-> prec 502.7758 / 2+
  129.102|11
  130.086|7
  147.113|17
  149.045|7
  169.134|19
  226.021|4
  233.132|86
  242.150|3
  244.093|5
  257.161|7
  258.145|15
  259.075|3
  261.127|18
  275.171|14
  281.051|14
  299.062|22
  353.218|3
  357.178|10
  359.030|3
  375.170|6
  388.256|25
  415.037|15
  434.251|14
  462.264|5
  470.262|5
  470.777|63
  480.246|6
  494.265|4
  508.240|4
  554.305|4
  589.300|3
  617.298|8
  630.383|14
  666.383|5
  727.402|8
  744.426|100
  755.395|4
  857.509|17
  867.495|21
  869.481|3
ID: M[Oxidation]INEILQK
Match confidence: almost certain, 99%
Formula: C43H77N11O14S
Error: -0.2 ppm
Matched intensity: 75%
Bonds covered: 6 of 7
Protein match: Ribosome-recycling factor (frr, Q3ZZC4)
Residues: 1-8
Protein's organism: Dehalococcoides mccartyi
Measured neutral mass: 1003.537 Da
Order not fixed by the main ion series: E4-I5
Identified fragments: 129.102 y1-H2O | 130.086 y1-NH3 | 147.113 y1 | 233.132 a2 | 242.150 int LQ | 244.093 int NE | 257.161 y2-H2O | 258.145 y2-NH3 | 261.127 b2 | 275.171 y2 | 357.178 int INE | 375.170 b3 | 388.256 y3 | 470.262 int INEI | 470.777 prec-CH4SO^2 | 494.265 prec-NH3^2 | 589.300 a5 | 617.298 b5 | 630.383 y5 | 666.383 b6-CH4SO | 727.402 y6-NH3 | 744.426 y6 | 857.509 y7

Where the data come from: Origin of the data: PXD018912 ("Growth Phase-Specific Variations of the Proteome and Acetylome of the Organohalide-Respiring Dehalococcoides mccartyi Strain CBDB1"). Taxon: Dehalococcoides mccartyi CBDB1. Recorded for this sample: strain: CBDB1; material: cells; medium: carbonate-buffered synthetic medium with acetate, hydrogen and 1,2,3-trichlorobenzene. Protein digestion was performed with trypsin.